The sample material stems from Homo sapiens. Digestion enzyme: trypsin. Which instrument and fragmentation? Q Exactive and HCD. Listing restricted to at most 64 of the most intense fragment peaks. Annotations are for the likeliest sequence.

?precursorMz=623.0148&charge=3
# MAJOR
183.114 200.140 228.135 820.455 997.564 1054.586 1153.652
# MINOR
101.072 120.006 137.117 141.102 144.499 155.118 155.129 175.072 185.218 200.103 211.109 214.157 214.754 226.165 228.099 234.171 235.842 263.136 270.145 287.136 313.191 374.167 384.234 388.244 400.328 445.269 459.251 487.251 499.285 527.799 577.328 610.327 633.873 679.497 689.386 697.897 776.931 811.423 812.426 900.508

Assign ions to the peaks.
mz,ion
200.140,a2
820.455,y17 2+
1054.586,y11
228.135,b2
1153.652,y12
997.564,y10
374.167,internal SSAQ
577.328,y12 2+
527.799,y11 2+
610.327,y6
200.103,internal AQ
633.873,y13 2+
101.072,imm(Q)
689.386,y14-NH3 2+
776.931,y16 2+
211.109,b2-NH3
234.171,internal PK[Label:13C(6)15N(2)]
499.285,y10 2+
900.508,y9
388.244,internal PGPK[Label:13C(6)15N(2)]
175.072,internal SS
226.165,y2
137.117,y1-H2O
287.136,internal SAQ
812.426,b17-H2O 2+
697.897,y14 2+
155.129,y1
384.234,y4
313.191,y3

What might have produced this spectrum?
{"NISSAQIVGPGPK[Label:13C(6)15N(2)]PEASAK[Label:13C(6)15N(2)]": "99%"}

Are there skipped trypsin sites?
No missed cleavages.

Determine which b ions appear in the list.
b2.

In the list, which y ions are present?
y1, y2, y3, y4, y6, y9, y10, y11, y12, y13, y14, y16 and y17.